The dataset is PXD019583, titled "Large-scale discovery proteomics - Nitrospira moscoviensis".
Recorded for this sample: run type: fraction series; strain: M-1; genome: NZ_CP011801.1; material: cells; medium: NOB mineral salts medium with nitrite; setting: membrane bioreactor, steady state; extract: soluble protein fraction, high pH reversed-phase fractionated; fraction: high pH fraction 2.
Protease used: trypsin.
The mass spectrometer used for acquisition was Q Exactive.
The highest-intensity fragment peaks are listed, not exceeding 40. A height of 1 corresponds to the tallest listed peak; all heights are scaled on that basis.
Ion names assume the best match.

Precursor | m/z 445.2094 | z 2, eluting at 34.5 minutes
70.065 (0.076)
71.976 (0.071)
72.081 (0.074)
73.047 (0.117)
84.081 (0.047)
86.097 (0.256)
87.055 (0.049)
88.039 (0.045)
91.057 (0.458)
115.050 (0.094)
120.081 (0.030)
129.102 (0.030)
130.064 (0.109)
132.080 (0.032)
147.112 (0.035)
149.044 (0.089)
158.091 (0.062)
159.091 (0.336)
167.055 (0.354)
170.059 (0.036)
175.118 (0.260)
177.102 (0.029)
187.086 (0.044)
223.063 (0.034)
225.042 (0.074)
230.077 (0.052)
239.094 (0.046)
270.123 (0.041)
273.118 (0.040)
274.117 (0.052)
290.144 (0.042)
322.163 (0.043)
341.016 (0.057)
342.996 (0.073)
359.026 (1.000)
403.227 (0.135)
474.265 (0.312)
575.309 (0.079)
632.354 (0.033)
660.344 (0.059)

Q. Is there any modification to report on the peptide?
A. Nope.

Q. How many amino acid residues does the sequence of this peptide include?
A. Residues: 8.

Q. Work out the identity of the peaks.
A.
175.118,y1+ +R
290.144,y2+ +D
403.227,y3+ +L
474.265,y4+ +A
660.344,y5+ +W
115.050,b2+ +GG
230.077,b3+ +D
158.091,y1-NH3+
273.118,y2-NH3+
322.163,y5-NH3++
87.055,a2+
86.097,imm(L/I)
88.039,imm(D)
159.091,imm(W)

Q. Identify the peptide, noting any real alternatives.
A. GGDWALDR
Match confidence: near certain
Not ruled out: none